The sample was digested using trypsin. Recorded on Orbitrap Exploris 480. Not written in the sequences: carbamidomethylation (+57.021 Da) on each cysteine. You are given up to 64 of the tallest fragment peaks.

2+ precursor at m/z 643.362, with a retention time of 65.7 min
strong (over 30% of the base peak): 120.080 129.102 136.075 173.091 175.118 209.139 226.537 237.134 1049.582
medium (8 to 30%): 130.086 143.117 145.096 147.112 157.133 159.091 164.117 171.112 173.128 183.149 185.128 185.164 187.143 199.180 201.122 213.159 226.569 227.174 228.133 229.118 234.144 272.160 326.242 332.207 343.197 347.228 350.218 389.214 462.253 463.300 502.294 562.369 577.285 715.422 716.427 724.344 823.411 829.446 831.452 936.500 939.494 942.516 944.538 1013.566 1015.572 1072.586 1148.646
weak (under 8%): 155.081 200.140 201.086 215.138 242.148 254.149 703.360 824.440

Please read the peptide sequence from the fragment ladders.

A neutral mass of 1284.709 Da follows from the precursor at m/z 643.362 with charge 2+.

Starting from water plus a proton (19.018), the y series reads from the C-terminus:
y1 147.112: +128.094 = K
y2 234.144: +87.032 = S
y3 347.228: +113.084 = L/I
y4 462.253: +115.025 = D
y5 577.285: +115.032 = D
y6 724.344: +147.059 = F
y7 823.411: +99.067 = V
y8 936.500: +113.089 = L/I
y9 1049.582: +113.082 = L/I
y10 1148.646: +99.064 = V
Spacing between the final y ion and MH+: 137.07 = H

b-ion ladder, read starting at the N-terminus, from a single proton (1.007):
b2 237.134: +236.127 = perhaps H + V (order unknown)
b3 350.218: +113.084 = L/I
b4 463.300: +113.082 = L/I
b5 562.369: +99.069 = V
b? 939.494: +377.125 = residues left unassigned
From the last b ion to the whole peptide (MH+, less water): 328.21 = residues left unassigned

The peptide in the match is HVLIVFDDLSK, at 1284.708 Da by calculation. The masses do not tell L from I, so that choice is not read from the ladders.

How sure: firm
Peaks accounted for:
* 120.080 = F immonium
* 129.102 = y1-H2O
* 130.086 = y1-NH3
* 147.112 = y1
* 209.139 = a2
* 234.144 = y2
* 237.134 = b2
* 326.242 = int VLI
* 332.207 = b3-H2O
* 347.228 = y3
* 350.218 = b3
* 462.253 = y4
* 463.300 = b4
* 562.369 = b5
* 577.285 = y5
* 724.344 = y6
* 823.411 = y7
* 936.500 = y8
* 939.494 = b8
* 1049.582 = y9
* 1148.646 = y10